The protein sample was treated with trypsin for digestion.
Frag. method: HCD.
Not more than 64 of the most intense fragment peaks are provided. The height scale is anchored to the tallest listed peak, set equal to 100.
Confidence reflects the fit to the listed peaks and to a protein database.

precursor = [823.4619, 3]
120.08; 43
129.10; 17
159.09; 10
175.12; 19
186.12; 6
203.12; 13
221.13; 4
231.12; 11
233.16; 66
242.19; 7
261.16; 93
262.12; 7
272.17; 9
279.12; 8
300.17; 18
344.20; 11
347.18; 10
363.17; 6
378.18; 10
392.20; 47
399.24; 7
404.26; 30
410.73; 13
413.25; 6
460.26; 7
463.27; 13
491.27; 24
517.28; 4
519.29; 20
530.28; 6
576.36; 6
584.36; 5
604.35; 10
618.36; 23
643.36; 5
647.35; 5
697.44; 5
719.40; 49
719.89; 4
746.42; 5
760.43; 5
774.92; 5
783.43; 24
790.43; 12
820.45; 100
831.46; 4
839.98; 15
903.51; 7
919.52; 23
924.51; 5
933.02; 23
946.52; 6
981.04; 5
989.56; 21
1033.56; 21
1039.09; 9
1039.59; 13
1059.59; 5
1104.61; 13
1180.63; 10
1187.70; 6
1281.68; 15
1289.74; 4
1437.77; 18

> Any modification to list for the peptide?
No modifications to list.

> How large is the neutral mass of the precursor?
Evaluating 3 × (m/z − 1.00728) gives 2467.364 Da.

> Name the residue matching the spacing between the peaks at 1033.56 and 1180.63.
Observed 147.07, residue mass 147.07, matched to phenylalanine (F).

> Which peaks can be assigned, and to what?
y1 +R = 175.12; y3 +TK = 404.26; y4 +D = 519.29; y5 +V = 618.36; y6 +T = 719.40; y7 +T = 820.45; y7++ = 410.73; y8 +V = 919.52; y8++ = 460.26; y9 +N = 1033.56; y9++ = 517.28; y10 +F = 1180.63; y11 +T = 1281.68; y13 +GV = 1437.77; y14++ +K = 783.43; y15++ +L = 839.98; y16++ +W = 933.02; y17++ +L = 989.56; y18++ +V = 1039.09; y19++ +M = 1104.61; b2 +LF = 261.16; b3 +M = 392.20; b4 +V = 491.27; b5 +L = 604.35; b6 +W = 790.43; b7 +L = 903.51; b10 +KGV = 1187.70; y14-NH3++ = 774.92; y15-NH3++ = 831.46; y16-NH3++ = 924.51; y17-NH3++ = 981.04; a2 = 233.16; a4 = 463.27; a5 = 576.36; internal-KG = 186.12; internal-MV-CO = 203.12; internal-MV = 231.12; internal-LK = 242.19; internal-FN = 262.12; internal-LW-CO = 272.17; internal-FM = 279.12; internal-LW = 300.17; internal-MVL = 344.20; internal-TFN = 363.17; internal-FMV = 378.18; internal-VLW = 399.24; internal-LWL = 413.25; internal-MVLW = 530.28; imm(F) = 120.08; imm(W) = 159.09; y18++ isotope = 1039.59

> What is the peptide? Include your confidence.
LFMVLWLKGVTFNVTTVDTKR [secure]

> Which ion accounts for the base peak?
The signal at m/z 820.45 corresponds to y7, namely the last 7 residues (TTVDTKR), charge 1+.

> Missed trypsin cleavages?
Total missed: 2 (after K8 and K20).

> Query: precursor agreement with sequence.
The theoretical m/z is 823.4627, which gives an error of -0.9 ppm.

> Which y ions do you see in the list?
y1, y3, y4, y5, y6, y7, y8, y9, y10, y11, y13, y14, y15, y16, y17, y18 and y19.